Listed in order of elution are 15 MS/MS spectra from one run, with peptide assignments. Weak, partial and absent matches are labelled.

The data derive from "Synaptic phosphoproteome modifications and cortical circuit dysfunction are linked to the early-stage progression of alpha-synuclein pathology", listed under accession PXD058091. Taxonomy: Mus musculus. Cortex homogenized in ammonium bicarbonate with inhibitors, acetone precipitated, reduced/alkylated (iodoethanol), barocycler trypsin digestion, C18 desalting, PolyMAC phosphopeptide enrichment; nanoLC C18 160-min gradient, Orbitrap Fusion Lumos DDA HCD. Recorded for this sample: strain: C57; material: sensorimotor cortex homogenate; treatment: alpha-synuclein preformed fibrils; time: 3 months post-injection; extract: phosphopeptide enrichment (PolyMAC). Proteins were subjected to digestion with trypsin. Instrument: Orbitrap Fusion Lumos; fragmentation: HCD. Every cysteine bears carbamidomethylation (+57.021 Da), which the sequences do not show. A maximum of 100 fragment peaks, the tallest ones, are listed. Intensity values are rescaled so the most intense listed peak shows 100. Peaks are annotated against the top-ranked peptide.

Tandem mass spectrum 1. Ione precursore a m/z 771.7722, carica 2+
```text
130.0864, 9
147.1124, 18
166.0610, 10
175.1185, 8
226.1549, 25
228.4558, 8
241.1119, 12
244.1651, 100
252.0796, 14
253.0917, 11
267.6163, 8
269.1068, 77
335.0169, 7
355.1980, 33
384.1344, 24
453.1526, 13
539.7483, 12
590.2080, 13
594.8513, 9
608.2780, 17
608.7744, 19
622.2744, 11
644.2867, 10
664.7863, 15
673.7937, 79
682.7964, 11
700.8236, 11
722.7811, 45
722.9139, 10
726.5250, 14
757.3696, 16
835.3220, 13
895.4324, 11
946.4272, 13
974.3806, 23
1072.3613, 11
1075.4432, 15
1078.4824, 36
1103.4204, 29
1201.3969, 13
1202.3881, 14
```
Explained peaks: 130.0864 y1-NH3; 147.1124 y1; 226.1549 y2-H2O; 241.1119 a2; 244.1651 y2; 253.0917 internal-HD; 269.1068 b2; 355.1980 y3-H2O; 384.1344 b3; 453.1526 b4-H3PO4; 590.2080 b5-H3PO4; 644.2867 y6-H3PO4; 722.7811 precursor-H3PO4 2+; 757.3696 y7-H3PO4; 974.3806 y8-H2O; 1072.3613 b9-H3PO4; 1201.3969 b10-H3PO4
Putative peptide: MHDS(ph)HLS(ph)SDEPK
Confidence in the match: 0.55
Not ruled out: MHDS(ph)HLSS(ph)DEPK [0.40]
These differ only in where the modification sits.
Source protein: Excitatory amino acid transporter 2 (Slc1a2, P43006) | Position in protein: 18-29 | Neutral mass: 1541.530 Da

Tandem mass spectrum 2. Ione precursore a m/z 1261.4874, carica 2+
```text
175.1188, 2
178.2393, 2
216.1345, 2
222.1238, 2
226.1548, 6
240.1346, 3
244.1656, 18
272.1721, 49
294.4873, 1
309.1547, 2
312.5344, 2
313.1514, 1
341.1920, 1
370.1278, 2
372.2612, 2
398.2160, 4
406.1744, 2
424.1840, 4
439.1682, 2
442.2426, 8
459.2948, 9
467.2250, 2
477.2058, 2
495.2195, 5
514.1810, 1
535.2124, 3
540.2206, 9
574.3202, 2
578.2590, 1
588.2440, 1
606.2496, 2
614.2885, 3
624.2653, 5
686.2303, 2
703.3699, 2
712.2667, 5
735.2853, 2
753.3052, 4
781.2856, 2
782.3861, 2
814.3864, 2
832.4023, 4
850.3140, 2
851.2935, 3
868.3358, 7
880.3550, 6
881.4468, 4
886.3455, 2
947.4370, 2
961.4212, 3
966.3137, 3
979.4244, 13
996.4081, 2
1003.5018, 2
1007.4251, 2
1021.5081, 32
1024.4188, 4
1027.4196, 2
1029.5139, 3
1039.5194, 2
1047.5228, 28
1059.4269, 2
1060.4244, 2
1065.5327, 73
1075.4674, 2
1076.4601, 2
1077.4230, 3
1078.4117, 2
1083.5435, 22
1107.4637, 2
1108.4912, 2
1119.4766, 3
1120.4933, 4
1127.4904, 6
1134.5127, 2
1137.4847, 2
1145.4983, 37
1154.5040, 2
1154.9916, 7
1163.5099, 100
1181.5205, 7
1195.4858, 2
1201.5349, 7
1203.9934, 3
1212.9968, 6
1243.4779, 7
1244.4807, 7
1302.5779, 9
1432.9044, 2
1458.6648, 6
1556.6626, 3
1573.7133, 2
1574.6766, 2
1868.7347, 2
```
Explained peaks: 222.1238 b2-H2O; 226.1548 y2-H2O; 240.1346 b2; 244.1656 y2; 309.1547 b3-H3PO4; 372.2612 y3; 424.1840 b4-H3PO4; 459.2948 y4; 495.2195 b5-H3PO4; 574.3202 y5; 624.2653 b6-H3PO4; 703.3699 y6; 753.3052 b7-H3PO4; 814.3864 y7-H2O; 832.4023 y7; 851.2935 b7; 868.3358 b8-H3PO4; 947.4370 y8; 966.3137 b8; 1024.4188 b10-H3PO4; 1201.5349 y11-H3PO4; 1302.5779 y12-H3PO4; 1458.6648 y14-H3PO4; 1556.6626 y14; 1573.7133 y15-H3PO4
Putative peptide: (pyro)-QKS(ph)DAEEDGVTGS(ph)QDEEDSKPK
Confidence in the match: 0.75
Not ruled out: (pyro)-QKS(ph)DAEEDGVT(ph)GSQDEEDSKPK [0.15]
These differ only in where the modification sits.
Source protein: Calnexin (Canx, P35564) | Position in protein: 551-572 | Neutral mass: 2520.960 Da

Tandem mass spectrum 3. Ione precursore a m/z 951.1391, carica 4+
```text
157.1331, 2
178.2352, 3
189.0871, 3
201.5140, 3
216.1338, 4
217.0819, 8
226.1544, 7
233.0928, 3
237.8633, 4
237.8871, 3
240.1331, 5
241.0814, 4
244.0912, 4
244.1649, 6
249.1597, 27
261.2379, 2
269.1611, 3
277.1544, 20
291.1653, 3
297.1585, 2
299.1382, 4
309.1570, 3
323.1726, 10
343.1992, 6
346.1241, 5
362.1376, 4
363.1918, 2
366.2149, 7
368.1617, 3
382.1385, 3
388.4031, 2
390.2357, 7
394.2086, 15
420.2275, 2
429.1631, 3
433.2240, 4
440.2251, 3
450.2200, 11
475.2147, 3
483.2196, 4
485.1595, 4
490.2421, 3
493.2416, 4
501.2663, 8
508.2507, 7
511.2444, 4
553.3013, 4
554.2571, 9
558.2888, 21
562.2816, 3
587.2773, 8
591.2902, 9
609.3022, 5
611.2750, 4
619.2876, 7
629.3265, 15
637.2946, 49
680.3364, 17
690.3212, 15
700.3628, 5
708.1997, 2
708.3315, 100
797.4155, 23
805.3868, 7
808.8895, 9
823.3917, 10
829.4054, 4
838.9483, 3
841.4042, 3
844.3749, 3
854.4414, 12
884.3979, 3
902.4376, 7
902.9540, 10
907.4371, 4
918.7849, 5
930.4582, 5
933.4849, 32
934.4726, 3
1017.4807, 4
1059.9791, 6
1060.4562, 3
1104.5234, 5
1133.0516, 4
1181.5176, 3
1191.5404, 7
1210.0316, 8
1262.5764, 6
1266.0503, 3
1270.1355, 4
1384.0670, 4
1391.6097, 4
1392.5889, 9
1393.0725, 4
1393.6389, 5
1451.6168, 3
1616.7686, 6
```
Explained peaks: 249.1597 a2; 277.1544 b2; 363.1918 y3; 440.2251 b3; 450.2200 y4; 587.2773 y5; 700.3628 y6; 808.8895 y15 2+; 829.4054 y7; 930.4582 y8; 1017.4807 y9; 1059.9791 y19 2+; 1104.5234 y10; 1181.5176 y21 2+; 1191.5404 y11; 1210.0316 y22 2+; 1262.5764 y12; 1391.6097 y13; 1616.7686 y15
Putative peptide: IYYS(ph)EETSSDQGNEDEEEPKEASSSTELHSSEK
Confidence in the match: 0.25
Not ruled out: IYYSEETS(ph)SDQGNEDEEEPKEASSSTELHSSEK [0.25]; IYYSEETSS(ph)DQGNEDEEEPKEASSSTELHSSEK [0.20]; IYYSEET(ph)SSDQGNEDEEEPKEASSSTELHSSEK [0.15]
These differ only in where the modification sits.
Source protein: 1-phosphatidylinositol 4,5-bisphosphate phosphodiesterase gamma-1 (Plcg1, Q62077) | Position in protein: 517-549 | Neutral mass: 3800.527 Da

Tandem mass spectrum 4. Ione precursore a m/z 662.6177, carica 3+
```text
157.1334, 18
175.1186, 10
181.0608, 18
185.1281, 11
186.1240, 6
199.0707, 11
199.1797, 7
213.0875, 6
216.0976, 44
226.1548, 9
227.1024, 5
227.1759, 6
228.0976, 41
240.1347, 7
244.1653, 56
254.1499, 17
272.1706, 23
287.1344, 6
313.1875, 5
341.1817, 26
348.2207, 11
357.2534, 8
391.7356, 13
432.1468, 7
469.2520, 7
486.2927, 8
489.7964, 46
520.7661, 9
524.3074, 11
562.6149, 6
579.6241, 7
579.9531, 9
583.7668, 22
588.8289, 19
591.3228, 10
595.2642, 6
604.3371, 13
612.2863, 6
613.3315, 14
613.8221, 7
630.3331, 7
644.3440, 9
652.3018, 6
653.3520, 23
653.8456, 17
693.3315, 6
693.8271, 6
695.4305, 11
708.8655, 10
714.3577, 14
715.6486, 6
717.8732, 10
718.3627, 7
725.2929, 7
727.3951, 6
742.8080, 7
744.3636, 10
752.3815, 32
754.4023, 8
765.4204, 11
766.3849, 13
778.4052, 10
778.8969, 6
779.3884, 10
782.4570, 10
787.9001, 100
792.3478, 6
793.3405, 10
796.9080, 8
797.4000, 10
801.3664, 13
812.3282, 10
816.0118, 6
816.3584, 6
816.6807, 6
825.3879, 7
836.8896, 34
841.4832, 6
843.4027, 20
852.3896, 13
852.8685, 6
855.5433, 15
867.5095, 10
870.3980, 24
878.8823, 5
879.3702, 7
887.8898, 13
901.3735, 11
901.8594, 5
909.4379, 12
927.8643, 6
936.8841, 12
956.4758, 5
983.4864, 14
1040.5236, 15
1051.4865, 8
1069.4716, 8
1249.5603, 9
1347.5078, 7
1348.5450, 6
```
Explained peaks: 157.1334 a2; 185.1281 b2; 226.1548 y2-H2O; 244.1653 y2; 254.1499 b3-H2O; 357.2534 y3; 486.2927 y4; 742.8080 y12 2+; 778.4052 y6; 852.3896 y15-H3PO4 2+; 887.8898 y16-H3PO4 2+; 901.3735 y15 2+; 927.8643 y16-H2O 2+; 936.8841 y16 2+; 1051.4865 y9; 1249.5603 y11-H3PO4
Putative peptide: IASETHS(ph)EGSEYEELPK
Confidence in the match: 0.55
Not ruled out: IASETHSEGS(ph)EYEELPK [0.40]
These differ only in where the modification sits.
Source protein: Proline-rich coiled-coil 2B (Prrc2b, F8WHT3) | Position in protein: 1145-1161 | Neutral mass: 1984.831 Da

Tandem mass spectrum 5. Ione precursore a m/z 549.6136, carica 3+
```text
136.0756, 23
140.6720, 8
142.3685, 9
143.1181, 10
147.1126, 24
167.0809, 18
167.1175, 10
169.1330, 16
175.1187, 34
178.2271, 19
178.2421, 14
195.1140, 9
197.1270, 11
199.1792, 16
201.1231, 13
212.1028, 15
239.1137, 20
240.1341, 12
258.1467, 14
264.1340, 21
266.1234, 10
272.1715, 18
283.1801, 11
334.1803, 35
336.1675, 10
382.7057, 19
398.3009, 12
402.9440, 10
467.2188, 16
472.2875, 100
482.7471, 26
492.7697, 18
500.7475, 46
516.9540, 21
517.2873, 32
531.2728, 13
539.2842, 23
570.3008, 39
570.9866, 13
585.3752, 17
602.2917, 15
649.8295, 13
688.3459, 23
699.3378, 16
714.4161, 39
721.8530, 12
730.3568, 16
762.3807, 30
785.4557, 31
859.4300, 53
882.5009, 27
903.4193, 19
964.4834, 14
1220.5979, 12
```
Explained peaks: 175.1187 y1; 334.1803 b6-H3PO4 2+; 382.7057 b7-H3PO4 2+; 467.2188 b8 2+; 472.2875 y4; 482.7471 b9-H3PO4 2+; 516.9540 precursor-H3PO4 3+; 517.2873 precursor-H3PO4 3+ iso1; 539.2842 b10-H3PO4 2+; 570.3008 b5-H3PO4; 585.3752 y5; 714.4161 y6; 785.4557 y7; 882.5009 y8; 964.4834 b9-H3PO4
Putative peptide: KRSES(ph)PPAELPSLR
Confidence in the match: 0.85
Not ruled out: KRS(ph)ESPPAELPSLR [0.10]
These differ only in where the modification sits.
Mods: phosphorylation on S5 | Source protein: E3 ubiquitin-protein ligase TRIP12 (Trip12, G5E870) | Position in protein: 308-321 | Neutral mass: 1645.819 Da

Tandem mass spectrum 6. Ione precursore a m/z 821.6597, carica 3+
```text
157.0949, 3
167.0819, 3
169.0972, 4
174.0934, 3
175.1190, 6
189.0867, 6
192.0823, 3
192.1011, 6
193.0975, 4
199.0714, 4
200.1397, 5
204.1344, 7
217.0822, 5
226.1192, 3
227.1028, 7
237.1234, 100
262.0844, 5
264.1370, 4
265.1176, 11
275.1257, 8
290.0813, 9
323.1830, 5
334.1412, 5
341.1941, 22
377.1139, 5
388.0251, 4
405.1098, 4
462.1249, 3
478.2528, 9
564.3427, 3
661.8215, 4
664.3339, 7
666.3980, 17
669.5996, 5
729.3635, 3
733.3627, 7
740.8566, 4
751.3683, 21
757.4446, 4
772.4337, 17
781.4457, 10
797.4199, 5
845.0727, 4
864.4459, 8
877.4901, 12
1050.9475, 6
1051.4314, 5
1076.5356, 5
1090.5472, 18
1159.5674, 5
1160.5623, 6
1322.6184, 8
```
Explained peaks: 189.0867 internal-SE-CO; 199.0714 internal-SE-H2O; 204.1344 y2; 217.0822 internal-SE; 227.1028 internal-PE; 237.1234 a2; 262.0844 internal-EC-CO; 265.1176 b2; 275.1257 internal-HH; 290.0813 internal-EC; 323.1830 y3-H2O; 334.1412 b3-H2O; 341.1941 y3; 377.1139 internal-SEC; 405.1098 internal-CED; 478.2528 y4; 661.8215 y11-H3PO4 2+; 664.3339 y5; 733.3627 y6-H2O; 740.8566 y13-H3PO4 2+; 751.3683 y6; 864.4459 y7; 1050.9475 y18-H3PO4 2+; 1090.5472 y9; 1159.5674 y10-H3PO4; 1160.5623 y10-H3PO4 iso1; 1322.6184 y11-H3PO4
Putative peptide: TYSECEDGTYS(ph)PEISWHHGK
Confidence in the match: 0.99
Mods: phosphorylation on S11 | Neutral mass: 2461.957 Da

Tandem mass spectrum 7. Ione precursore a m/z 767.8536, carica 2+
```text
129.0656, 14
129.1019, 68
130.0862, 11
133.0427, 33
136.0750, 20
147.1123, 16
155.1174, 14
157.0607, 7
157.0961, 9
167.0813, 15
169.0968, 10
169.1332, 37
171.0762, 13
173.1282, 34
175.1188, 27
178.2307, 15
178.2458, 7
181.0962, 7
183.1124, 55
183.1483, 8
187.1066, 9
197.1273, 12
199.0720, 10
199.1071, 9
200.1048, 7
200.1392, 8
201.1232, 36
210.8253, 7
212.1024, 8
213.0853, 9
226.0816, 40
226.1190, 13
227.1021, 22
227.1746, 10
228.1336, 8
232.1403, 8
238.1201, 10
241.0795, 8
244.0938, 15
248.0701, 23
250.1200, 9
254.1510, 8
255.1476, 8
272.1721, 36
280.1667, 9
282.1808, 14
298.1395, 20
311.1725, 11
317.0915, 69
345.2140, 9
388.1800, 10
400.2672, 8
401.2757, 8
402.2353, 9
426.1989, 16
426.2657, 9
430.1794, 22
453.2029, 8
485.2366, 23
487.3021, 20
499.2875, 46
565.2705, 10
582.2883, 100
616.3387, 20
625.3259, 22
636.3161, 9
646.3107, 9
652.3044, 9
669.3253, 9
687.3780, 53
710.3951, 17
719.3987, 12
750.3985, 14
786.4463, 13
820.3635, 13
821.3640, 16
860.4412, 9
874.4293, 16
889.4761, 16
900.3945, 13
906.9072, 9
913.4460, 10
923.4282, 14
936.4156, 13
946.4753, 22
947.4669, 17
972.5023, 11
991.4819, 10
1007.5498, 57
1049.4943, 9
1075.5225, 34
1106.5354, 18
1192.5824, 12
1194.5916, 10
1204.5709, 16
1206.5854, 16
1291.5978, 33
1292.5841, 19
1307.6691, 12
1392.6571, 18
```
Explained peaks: 133.0427 immonium C(cam); 248.0701 b2; 317.0915 b3-H3PO4; 388.1800 y4; 430.1794 b4-H3PO4; 485.2366 y5; 565.2705 y6-NH3; 582.2883 y6; 1007.5498 y10
Putative peptide: SCS(ph)IPSIKPPPGTN
Confidence in the match: 0.98
Mods: phosphorylation on S3 | Source protein: Keratin-like protein KRT222 (Krt222, Q8CCX5) | Position in protein: 281-294 | Neutral mass: 1533.693 Da

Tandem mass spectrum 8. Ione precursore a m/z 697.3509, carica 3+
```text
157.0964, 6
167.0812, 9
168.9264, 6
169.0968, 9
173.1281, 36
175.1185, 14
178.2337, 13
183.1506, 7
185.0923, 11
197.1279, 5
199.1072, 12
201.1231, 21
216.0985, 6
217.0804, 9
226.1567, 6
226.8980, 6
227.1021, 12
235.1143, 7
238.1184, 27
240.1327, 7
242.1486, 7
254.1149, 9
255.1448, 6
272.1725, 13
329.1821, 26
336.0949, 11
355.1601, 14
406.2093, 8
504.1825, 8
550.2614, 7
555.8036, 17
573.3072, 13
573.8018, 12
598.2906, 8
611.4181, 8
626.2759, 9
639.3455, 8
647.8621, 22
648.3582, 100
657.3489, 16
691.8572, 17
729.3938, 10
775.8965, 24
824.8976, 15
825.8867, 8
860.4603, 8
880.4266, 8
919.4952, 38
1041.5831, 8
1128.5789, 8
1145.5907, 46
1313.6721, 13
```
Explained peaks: 173.1281 a2; 201.1231 b2; 329.1821 b3; 336.0949 internal-PAS(ph); 504.1825 internal-PAS(ph)PA; 573.3072 y10 2+; 657.3489 y12 2+; 691.8572 y13-H3PO4 2+; 775.8965 y15-H3PO4 2+; 824.8976 y15 2+; 919.4952 y8; 1128.5789 y10-NH3; 1145.5907 y10; 1313.6721 y12
Putative peptide: SLQLPAS(ph)PAPEPSTRPAYK
Confidence in the match: 0.90
Mods: phosphorylation on S7 | Source protein: Pleckstrin homology domain-containing family A member 6 (Plekha6, Q7TQG1) | Position in protein: 967-985 | Neutral mass: 2089.031 Da

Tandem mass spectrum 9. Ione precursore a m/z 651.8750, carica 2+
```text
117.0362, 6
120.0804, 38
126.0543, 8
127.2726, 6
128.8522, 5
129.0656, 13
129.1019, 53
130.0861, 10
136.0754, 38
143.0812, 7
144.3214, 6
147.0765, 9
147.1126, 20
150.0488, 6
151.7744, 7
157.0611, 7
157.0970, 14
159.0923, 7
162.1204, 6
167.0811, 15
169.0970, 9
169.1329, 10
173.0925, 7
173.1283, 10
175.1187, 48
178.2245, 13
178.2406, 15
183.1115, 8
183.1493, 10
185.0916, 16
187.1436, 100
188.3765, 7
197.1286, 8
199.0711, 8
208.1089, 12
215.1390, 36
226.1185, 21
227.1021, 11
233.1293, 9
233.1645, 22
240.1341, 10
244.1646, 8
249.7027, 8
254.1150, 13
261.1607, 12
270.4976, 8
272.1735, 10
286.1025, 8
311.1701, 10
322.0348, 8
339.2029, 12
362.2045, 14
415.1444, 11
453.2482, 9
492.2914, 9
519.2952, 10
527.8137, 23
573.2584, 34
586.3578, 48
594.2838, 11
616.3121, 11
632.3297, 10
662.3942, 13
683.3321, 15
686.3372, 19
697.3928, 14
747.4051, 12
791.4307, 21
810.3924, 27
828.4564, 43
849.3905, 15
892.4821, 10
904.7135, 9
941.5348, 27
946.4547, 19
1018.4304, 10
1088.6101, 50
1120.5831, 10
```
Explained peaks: 120.0804 immonium F; 129.1019 y1-H2O; 130.0861 y1-NH3; 147.1126 y1; 187.1436 a2; 197.1286 b2-H2O; 215.1390 b2; 339.2029 internal-PQL; 362.2045 b3; 453.2482 internal-INQP; 586.3578 y5; 697.3928 y6-NH3; 828.4564 y7; 941.5348 y8; 1088.6101 y9
Putative peptide: TIFINQPQLTK
Confidence in the match: 0.99
Mods: none | Source protein: Phospholipid-transporting ATPase IA (Atp8a1, P70704) | Position in protein: 38-48 | Neutral mass: 1301.735 Da

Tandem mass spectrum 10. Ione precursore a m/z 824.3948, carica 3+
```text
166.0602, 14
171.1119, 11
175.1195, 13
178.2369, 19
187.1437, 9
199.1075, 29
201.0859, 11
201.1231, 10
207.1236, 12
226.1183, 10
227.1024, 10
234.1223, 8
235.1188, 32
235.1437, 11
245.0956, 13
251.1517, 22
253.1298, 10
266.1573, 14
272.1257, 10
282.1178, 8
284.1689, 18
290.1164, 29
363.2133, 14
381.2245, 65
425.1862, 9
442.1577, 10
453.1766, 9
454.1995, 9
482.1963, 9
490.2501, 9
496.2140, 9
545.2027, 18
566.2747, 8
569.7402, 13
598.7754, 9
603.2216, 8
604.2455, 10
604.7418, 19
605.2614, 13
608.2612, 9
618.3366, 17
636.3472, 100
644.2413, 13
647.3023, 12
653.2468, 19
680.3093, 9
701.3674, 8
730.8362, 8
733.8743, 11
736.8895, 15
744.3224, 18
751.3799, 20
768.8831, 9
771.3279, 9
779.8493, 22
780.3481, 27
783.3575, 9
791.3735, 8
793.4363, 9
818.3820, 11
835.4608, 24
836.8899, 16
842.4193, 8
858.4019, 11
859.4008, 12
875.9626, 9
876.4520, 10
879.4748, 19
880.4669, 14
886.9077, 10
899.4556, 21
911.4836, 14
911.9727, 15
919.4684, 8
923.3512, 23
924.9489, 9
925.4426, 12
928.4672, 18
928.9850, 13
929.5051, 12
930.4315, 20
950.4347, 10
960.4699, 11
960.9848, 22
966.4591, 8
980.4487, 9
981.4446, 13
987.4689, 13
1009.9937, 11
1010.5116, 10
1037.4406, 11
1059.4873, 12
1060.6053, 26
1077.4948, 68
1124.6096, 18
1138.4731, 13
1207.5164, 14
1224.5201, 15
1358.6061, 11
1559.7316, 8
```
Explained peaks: 175.1195 y1; 290.1164 b3; 425.1862 a4; 453.1766 b4; 768.8831 y14-H3PO4 2+; 818.3820 precursor-H2O 3+; 835.4608 y7-CH4SO; 875.9626 y16-H3PO4 2+; 899.4556 y7; 911.4836 y17-H3PO4 2+; 924.9489 y16 2+; 925.4426 y16 2+ iso1; 928.4672 y17-CH4SO 2+; 960.4699 y17 2+; 1009.9937 y18 2+; 1010.5116 y8-NH3; 1060.6053 y9-CH4SO; 1124.6096 y9
Putative peptide: TGMYVATLAGSQS(ph)PKPLM(ox)VHMR
Confidence in the match: 0.75
Not ruled out: TGMYVATLAGS(ph)QSPKPLM(ox)VHMR [0.10]
These differ only in where the modification sits.
Source protein: Sodium-dependent proline transporter (Slc6a7, Q6PGE7) | Position in protein: 588-609 | Neutral mass: 2470.163 Da

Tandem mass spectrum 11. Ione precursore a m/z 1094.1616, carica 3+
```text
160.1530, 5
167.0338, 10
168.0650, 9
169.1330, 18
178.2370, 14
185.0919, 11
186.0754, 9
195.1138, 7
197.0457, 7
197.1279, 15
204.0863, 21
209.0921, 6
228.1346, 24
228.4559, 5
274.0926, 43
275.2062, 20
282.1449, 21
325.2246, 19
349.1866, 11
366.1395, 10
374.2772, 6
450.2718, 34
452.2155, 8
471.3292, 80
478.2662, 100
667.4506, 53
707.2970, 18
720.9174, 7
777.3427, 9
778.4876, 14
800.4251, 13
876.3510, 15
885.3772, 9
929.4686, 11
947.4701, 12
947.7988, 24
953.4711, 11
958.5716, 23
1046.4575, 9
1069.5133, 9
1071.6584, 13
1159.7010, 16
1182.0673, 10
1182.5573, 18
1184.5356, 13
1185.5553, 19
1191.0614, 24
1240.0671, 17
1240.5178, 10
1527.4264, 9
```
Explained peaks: 228.1346 b2; 275.2062 y2; 325.2246 internal-PVK; 374.2772 y3; 452.2155 internal-PPGAE; 471.3292 y4; 667.4506 y6; 778.4876 y7-NH3; 958.5716 y8; 1071.6584 y9
Putative peptide: VQPPS(ph)PVPPGAEASDSS(ph)DDESLYQPVPVKK
Confidence in the match: 0.15
Not ruled out: VQPPS(ph)PVPPGAEAS(ph)DSSDDESLYQPVPVKK [0.10]; VQPPS(ph)PVPPGAEASDS(ph)SDDESLYQPVPVKK [0.10]; VQPPS(ph)PVPPGAEASDSSDDES(ph)LYQPVPVKK [0.10]
These differ only in where the modification sits.
Neutral mass: 3279.463 Da

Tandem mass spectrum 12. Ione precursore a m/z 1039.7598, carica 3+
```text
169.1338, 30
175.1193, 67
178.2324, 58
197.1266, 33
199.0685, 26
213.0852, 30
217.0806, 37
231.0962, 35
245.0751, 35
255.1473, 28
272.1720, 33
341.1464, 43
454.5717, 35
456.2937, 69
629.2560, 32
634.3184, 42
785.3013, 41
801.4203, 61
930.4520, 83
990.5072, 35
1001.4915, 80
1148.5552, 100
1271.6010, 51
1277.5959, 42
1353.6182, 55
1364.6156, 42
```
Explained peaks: 175.1193 y1; 199.0685 b2-H2O; 213.0852 internal-ET-H2O; 217.0806 b2; 231.0962 internal-ET; 245.0751 internal-ED; 255.1473 y2-NH3; 272.1720 y2; 456.2937 y4; 629.2560 b6; 801.4203 y7; 930.4520 y8; 1001.4915 y9; 1148.5552 y10; 1277.5959 y11; 1364.6156 y12
Putative peptide: TDSTHSS(ph)NESEYTFSSEFAETEDIAPR
Confidence in the match: 0.30
Not ruled out: TDSTHSSNES(ph)EYTFSSEFAETEDIAPR [0.25]; TDSTHSSNESEYT(ph)FSSEFAETEDIAPR [0.15]; TDSTHSSNESEYTFS(ph)SEFAETEDIAPR [0.05]
These differ only in where the modification sits.
Neutral mass: 3116.258 Da

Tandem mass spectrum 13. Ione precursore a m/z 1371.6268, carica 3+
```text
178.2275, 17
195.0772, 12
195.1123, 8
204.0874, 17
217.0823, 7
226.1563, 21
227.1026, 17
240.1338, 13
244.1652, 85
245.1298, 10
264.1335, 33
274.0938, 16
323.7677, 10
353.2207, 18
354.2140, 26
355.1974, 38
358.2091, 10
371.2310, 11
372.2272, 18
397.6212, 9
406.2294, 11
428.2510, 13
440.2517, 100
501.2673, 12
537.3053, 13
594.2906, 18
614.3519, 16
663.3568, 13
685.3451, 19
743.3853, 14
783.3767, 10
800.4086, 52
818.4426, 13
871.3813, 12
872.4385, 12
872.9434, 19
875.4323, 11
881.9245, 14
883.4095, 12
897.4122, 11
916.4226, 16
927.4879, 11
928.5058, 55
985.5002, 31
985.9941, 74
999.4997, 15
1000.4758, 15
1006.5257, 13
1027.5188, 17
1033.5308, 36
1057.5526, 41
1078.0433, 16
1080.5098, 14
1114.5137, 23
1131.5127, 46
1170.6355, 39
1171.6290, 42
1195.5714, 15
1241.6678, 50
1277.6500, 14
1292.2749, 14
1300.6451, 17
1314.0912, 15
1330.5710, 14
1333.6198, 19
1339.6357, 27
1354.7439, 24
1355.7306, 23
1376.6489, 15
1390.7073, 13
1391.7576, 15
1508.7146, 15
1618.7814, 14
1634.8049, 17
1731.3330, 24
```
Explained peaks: 195.1123 internal-PP; 226.1563 y2-H2O; 227.1026 internal-PE; 244.1652 y2; 245.1298 internal-PF; 353.2207 b3-H2O; 354.2140 y3-H2O; 355.1974 y3-NH3; 371.2310 b3; 372.2272 y3; 428.2510 internal-LEKG; 440.2517 b4-H3PO4; 501.2673 y4; 537.3053 b5-H3PO4; 594.2906 internal-PPPSTN; 614.3519 y5; 743.3853 y6; 783.3767 y7-NH3; 800.4086 y7; 818.4426 b8-H3PO4; 872.4385 y15 2+; 872.9434 y15 2+ iso1; 916.4226 b8; 928.5058 y8; 985.5002 y17 2+; 1033.5308 b10-H3PO4; 1057.5526 y9; 1131.5127 b10; 1170.6355 y10; 1171.6290 y10 iso1; 1241.6678 y11; 1277.6500 b12-H3PO4; 1354.7439 y12; 1634.8049 b15-H3PO4
Putative peptide: KLES(ph)PPPSTNPFLEDETT(ph)PEMEELALEKGELEQPK
Confidence in the match: 0.70
Not ruled out: KLES(ph)PPPSTNPFLEDET(ph)TPEMEELALEKGELEQPK [0.25]
These differ only in where the modification sits.
Source protein: Vacuolar protein sorting-associated protein 53 homolog (Vps53, Q8CCB4) | Position in protein: 374-408 | Neutral mass: 4111.859 Da

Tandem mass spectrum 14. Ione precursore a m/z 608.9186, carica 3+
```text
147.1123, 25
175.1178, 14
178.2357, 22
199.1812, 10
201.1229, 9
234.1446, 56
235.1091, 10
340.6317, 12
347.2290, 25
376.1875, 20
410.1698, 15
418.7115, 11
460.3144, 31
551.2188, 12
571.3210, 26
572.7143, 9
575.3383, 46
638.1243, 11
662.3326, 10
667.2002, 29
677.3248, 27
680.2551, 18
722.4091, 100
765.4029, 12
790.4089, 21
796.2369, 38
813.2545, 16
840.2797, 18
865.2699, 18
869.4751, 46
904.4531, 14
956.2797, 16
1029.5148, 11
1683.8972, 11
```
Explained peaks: 147.1123 y1; 201.1229 internal-LS; 234.1446 y2; 347.2290 y3; 376.1875 internal-FDL; 410.1698 internal-FFD; 460.3144 y4; 575.3383 y5; 667.2002 b6; 722.4091 y6; 796.2369 b7; 869.4751 y7; 956.2797 b8; 1029.5148 y8
Putative peptide: APS(ph)SDEECFFDLLSK
Confidence in the match: 0.55
Not ruled out: APSS(ph)DEECFFDLLSK [0.40]
These differ only in where the modification sits.
Source protein: G-protein-signaling modulator 1 (Gpsm1, Q6IR34) | Position in protein: 488-502 | Neutral mass: 1823.734 Da

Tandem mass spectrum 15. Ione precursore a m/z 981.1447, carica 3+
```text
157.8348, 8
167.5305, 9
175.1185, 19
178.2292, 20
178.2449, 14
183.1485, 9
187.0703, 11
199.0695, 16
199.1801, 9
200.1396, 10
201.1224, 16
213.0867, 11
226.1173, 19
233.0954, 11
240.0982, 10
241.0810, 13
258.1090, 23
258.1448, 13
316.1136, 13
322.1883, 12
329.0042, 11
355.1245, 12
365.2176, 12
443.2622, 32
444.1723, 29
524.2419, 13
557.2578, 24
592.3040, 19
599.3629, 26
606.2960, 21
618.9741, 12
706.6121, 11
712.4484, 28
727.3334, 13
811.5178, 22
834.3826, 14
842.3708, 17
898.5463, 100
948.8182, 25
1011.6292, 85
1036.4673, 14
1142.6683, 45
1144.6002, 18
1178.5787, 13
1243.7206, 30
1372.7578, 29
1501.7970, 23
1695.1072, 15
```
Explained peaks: 187.0703 b2; 201.1224 internal-LS; 233.0954 internal-TM; 240.0982 internal-EQ-H2O; 258.1090 internal-EQ; 258.1448 y2-NH3; 316.1136 b3; 443.2622 y4; 444.1723 b4; 557.2578 b5; 599.3629 y5; 606.2960 b11-H3PO4 2+; 712.4484 y6; 811.5178 y7; 898.5463 y8; 1011.6292 y9; 1142.6683 y10; 1243.7206 y11; 1372.7578 y12; 1501.7970 y13
Putative peptide: ADEQLKQS(ph)LSEMEETMLSVLRPAQK
Confidence in the match: 0.50
Not ruled out: ADEQLKQSLS(ph)EMEETMLSVLRPAQK [0.45]
These differ only in where the modification sits.
Source protein: Bridge-like lipid transfer protein family member 1 (Bltp1, A2AAE1) | Position in protein: 672-696 | Neutral mass: 2940.412 Da